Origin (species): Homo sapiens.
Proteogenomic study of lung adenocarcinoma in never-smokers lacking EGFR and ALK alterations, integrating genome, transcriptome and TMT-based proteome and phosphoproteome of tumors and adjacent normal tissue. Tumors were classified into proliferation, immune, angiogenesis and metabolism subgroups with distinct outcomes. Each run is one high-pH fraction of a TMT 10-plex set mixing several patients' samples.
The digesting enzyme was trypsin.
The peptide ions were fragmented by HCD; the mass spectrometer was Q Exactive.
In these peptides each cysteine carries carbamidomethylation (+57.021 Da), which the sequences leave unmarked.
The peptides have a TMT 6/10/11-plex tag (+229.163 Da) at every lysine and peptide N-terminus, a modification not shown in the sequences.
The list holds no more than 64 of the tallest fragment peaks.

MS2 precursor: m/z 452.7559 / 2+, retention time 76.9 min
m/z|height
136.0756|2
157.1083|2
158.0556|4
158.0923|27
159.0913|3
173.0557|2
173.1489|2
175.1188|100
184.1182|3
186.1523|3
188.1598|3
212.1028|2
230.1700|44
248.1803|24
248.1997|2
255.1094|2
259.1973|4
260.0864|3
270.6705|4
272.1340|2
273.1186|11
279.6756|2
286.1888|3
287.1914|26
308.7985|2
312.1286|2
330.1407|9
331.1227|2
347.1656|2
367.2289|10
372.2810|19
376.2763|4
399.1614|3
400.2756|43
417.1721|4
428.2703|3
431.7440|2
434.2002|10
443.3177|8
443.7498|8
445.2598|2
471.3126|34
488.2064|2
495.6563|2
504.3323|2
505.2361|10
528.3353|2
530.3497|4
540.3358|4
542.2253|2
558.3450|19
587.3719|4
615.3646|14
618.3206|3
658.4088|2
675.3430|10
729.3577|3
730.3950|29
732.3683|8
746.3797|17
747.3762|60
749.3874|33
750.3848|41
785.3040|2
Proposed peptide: GLASGDR
Confidence: near certain
Molecular formula: C34[13C]4H66N11[15N]O13 | Intensity explained: 62% | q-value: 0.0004 | Measured neutral mass: 903.497 Da | Residues the ladder does not order: none
Annotated peaks: 157.1083 is y1-H2O, 158.0923 is y1-NH3, 173.0557 is int(GD), 175.1188 is y1, 230.1700 is whole tag, 259.1973 is a1, 260.0864 is int(SGD), 272.1340 is y2-H2O, 273.1186 is y2-NH3, 287.1914 is b1, 330.1407 is y3-NH3, 331.1227 is int(ASGD), 347.1656 is y3, 372.2810 is a2, 400.2756 is b2, 417.1721 is y4-NH3, 434.2002 is y4, 443.3177 is a3, 443.7498 is parent-H2O++, 471.3126 is b3, 488.2064 is y5-NH3, 505.2361 is y5, 530.3497 is a4, 540.3358 is b4-H2O, 558.3450 is b4, 587.3719 is a5, 615.3646 is b5, 618.3206 is y6, 730.3950 is b6